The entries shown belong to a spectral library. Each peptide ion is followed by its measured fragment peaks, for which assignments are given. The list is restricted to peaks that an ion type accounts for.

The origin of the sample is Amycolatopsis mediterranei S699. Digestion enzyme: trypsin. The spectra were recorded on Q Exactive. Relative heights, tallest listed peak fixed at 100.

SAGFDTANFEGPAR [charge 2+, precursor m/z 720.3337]
120.081 [23%] [imm. F]
131.081 [21%] [a2]
159.077 [25%] [b2]
216.098 [31%] [b3]
400.230 [71%] [y4]
529.271 [21%] [y5]
676.340 [19%] [y6]
790.381 [51%] [y7]
861.418 [55%] [y8]
962.467 [30%] [y9]
1077.503 [100%] [y10]
Probability correct: 99%

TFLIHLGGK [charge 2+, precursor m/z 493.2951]
74.060 [10%] [a1]
84.081 [6%] [imm. K-NH3]
86.097 [27%] [imm. L/I]
110.071 [7%] [imm. H]
120.081 [17%] [imm. F]
129.102 [7%] [y1-H2O]
130.086 [5%] [y1-NH3]
147.112 [3%] [y1]
187.108 [3%] [y2-NH3]
204.134 [2%] [y2]
221.128 [100%] [a2]
223.155 [2%] [internal-IH-CO]
244.128 [9%] [y3-NH3]
249.123 [34%] [b2]
251.150 [10%] [internal-IH]
261.156 [12%] [y3]
362.205 [7%] [b3]
364.232 [18%] [internal-LIH]
369.236 [3%] [y7++]
374.239 [14%] [y4]
442.770 [3%] [y8++]
477.318 [6%] [internal-LIHL]
511.298 [29%] [y5]
624.381 [29%] [y6]
737.465 [42%] [y7]
Probability correct: 99%

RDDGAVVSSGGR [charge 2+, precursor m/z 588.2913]
112.087 [6%] [imm. R-NH3]
175.119 [30%] [y1]
272.135 [25%] [b2]
387.161 [57%] [b3]
579.287 [32%] [p-H2O++]
579.780 [100%] [p-NH3++]
614.287 [9%] [b6]
713.348 [10%] [b7]
789.422 [69%] [y9]
904.442 [13%] [y10]
1019.467 [13%] [y11]
Probability correct: 99%

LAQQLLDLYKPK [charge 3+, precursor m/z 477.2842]
101.071 [43%] [imm. Q]
129.102 [71%] [y1-H2O]
136.076 [34%] [imm. Y]
147.112 [11%] [y1]
157.133 [70%] [a2]
185.128 [30%] [b2]
200.103 [16%] [internal-AQ]
201.124 [10%] [internal-LD-CO]
226.153 [11%] [y2-H2O]
229.119 [31%] [internal-LD]
244.165 [100%] [y2]
257.125 [13%] [internal-QQ]
292.165 [36%] [internal-YK]
313.186 [11%] [b3]
328.160 [13%] [internal-AQQ]
342.201 [33%] [internal-LLD]
372.261 [32%] [y3]
441.243 [33%] [b4]
535.321 [18%] [y4]
550.825 [14%] [y9-NH3++]
614.853 [33%] [y10-NH3++]
648.407 [13%] [y5]
649.408 [15%] [b6-H2O]
763.430 [49%] [y6]
877.519 [30%] [b8-H2O]
Probability correct: 99%

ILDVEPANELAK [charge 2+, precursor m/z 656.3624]
102.055 [2%] [imm. E]
129.103 [5%] [y1-H2O]
147.113 [2%] [y1]
169.097 [2%] [internal-PA]
187.108 [16%] [internal-DV-CO]
199.180 [75%] [a2]
201.123 [5%] [y2-NH3]
215.102 [9%] [internal-DV]
218.151 [4%] [y2]
227.175 [30%] [b2]
229.117 [12%] [internal-LD]
244.093 [2%] [internal-NE]
283.140 [6%] [internal-PAN]
328.187 [6%] [internal-LDV]
331.234 [4%] [y3]
342.202 [53%] [b3]
344.144 [9%] [internal-DVE]
357.175 [4%] [internal-NEL]
371.708 [5%] [y7++]
412.181 [13%] [internal-EPAN]
413.275 [8%] [a4]
441.270 [2%] [b4]
457.228 [11%] [internal-LDVE]
460.276 [4%] [y4]
525.266 [10%] [internal-PANEL]
574.318 [7%] [y5]
596.301 [6%] [internal-PANELA]
645.359 [4%] [y6]
742.409 [100%] [y7]
853.442 [18%] [y8-H2O]
871.447 [29%] [y8]
970.519 [20%] [y9]
1067.541 [2%] [y10-H2O]
1068.523 [2%] [y10-NH3]
1085.546 [67%] [y10]
1198.632 [8%] [y11]
Probability correct: 99%